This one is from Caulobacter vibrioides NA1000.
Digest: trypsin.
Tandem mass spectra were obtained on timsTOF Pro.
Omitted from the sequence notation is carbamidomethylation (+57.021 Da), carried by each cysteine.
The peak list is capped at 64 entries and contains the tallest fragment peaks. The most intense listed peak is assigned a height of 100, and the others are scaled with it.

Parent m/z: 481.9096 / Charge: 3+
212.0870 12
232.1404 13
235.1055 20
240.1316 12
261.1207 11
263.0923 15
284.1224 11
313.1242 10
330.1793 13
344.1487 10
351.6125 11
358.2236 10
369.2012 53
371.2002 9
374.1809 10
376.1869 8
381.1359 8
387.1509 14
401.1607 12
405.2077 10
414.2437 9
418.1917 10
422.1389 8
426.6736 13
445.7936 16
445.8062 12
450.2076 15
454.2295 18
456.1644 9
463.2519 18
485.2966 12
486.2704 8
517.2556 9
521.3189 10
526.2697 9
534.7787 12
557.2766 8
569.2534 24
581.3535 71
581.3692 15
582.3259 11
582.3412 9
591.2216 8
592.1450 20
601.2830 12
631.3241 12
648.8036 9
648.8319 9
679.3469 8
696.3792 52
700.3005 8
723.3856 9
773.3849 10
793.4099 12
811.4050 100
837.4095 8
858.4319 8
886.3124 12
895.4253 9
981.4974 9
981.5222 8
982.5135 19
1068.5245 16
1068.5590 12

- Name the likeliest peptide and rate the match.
  FDISGLDDVIHGR (0.99)

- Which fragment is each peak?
  232.1404 is y2+; 369.2012 is y3+; 581.3535 is y5+; 696.3792 is y6+; 811.4050 is y7+; 981.5222 is y9+; 1068.5590 is y10+; 534.7787 is y10++; 648.8319 is y12++; 376.1869 is b3+; 679.3469 is y6-NH3+; 793.4099 is y7-H2O+; 454.2295 is y8-NH3++; 526.2697 is y10-NH3++; 235.1055 is a2+; 344.1487 is int(LDD)

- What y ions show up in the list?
  y2, y3, y5, y6, y7, y9, y10 and y12.

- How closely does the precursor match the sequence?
  Taking 481.9124 as the calculated m/z, the error equals -5.8 ppm.

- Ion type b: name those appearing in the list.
  b3.

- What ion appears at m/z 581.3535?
  Identity of m/z 581.3535: y5+ - the last 5 residues (VIHGR), charge 1+.